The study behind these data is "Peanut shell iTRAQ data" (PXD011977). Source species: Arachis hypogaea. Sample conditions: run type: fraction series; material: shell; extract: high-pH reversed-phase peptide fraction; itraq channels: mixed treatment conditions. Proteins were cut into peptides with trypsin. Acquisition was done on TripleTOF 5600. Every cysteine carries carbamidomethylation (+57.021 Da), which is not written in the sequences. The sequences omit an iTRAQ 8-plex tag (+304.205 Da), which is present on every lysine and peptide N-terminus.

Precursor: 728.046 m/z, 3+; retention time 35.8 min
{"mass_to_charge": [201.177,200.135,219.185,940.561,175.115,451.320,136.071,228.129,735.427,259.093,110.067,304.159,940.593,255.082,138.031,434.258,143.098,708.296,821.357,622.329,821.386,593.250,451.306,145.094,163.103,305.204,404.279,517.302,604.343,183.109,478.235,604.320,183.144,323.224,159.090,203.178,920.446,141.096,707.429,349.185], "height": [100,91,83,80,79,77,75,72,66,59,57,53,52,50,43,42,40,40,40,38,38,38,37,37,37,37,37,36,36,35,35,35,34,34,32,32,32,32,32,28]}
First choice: ETSLPTVTEVLDDESSR
Estimated probability: 0.90
Modified residues: only the fixed ones
Cleavages seen: 7 of 16
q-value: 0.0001
Peak identities: b4+ 735.427, b1+ 434.258, y7+ 821.357, b3+ 622.329, y5+ 593.250, b2-H2O+ 517.302, b3-H2O+ 604.320, y8+ 920.446, a4+ 707.429, y3+ 349.185